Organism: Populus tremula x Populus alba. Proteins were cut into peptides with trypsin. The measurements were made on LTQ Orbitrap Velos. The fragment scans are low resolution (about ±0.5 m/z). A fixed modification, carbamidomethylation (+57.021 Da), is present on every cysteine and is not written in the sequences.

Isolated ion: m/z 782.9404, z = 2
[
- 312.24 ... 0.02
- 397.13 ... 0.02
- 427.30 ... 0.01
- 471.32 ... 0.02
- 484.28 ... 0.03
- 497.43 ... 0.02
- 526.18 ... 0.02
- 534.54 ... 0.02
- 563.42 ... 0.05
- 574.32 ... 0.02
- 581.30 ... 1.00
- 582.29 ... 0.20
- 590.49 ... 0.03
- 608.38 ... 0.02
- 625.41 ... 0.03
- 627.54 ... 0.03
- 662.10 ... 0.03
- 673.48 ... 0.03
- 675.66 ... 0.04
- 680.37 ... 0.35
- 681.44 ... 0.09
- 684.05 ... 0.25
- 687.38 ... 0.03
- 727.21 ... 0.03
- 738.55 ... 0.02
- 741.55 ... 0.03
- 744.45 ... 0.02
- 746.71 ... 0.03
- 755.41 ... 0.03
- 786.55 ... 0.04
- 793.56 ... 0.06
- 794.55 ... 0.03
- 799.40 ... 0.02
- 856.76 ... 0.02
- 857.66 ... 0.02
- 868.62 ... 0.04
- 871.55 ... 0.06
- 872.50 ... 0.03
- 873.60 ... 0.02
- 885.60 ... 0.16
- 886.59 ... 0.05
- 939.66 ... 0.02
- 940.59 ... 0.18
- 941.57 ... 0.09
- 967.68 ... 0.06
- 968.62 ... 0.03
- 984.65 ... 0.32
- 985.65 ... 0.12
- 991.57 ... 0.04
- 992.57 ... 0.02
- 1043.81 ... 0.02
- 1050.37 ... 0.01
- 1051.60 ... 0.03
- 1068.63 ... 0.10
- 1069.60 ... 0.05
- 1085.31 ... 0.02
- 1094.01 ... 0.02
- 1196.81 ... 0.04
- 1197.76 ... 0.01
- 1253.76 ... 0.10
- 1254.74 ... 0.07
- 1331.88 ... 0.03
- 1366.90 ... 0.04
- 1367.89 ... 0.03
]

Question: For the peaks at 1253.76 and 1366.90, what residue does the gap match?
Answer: The two peaks differ by 113.14; this matches leucine or isoleucine (L/I), residue mass 113.08.

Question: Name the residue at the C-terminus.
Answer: K, lysine.

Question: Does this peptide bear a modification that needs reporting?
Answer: Nope.

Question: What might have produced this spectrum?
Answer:
1. VVIGQQFIVPSYSK [high, 99%]

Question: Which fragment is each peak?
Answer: y5 581.30, y6 680.37, b9 984.65, y12 2+ 684.05, y5 iso1 582.29, y8 940.59, b8 885.60, b9 iso1 985.65, y11 1253.76, y9 1068.63, y6 iso1 681.44, y8 iso1 941.57, y11 iso1 1254.74, y7 793.56, b9-NH3 967.68, y5-H2O 563.42, b8 iso1 886.59, y9 iso1 1069.60, y10 1196.81, y12 1366.90, b8-NH3 868.62, b7-NH3 755.41, y7 iso1 794.55, b6 625.41, y11 2+ 627.54, y9-NH3 1051.60, y12 iso1 1367.89, y4 484.28, b9-NH3 iso1 968.62, b12 1331.88, b5 497.43, b6-NH3 608.38, y10 iso1 1197.76

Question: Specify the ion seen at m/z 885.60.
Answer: m/z 885.60 is due to b8, that is, the first 8 residues (VVIGQQFI), charge 1+.

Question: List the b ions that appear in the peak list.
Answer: b5, b6, b8, b9 and b12.

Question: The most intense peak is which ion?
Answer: That's y5 at m/z 581.30, in other words the last 5 residues (PSYSK), charge 1+.

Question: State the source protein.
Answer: Translation initiation factor eIF2B subunit epsilon (POPTR_005G045200, A0A2K2ABJ9, Populus trichocarpa), residues 416 to 429; the same sequence is also encoded elsewhere (other genes: 1).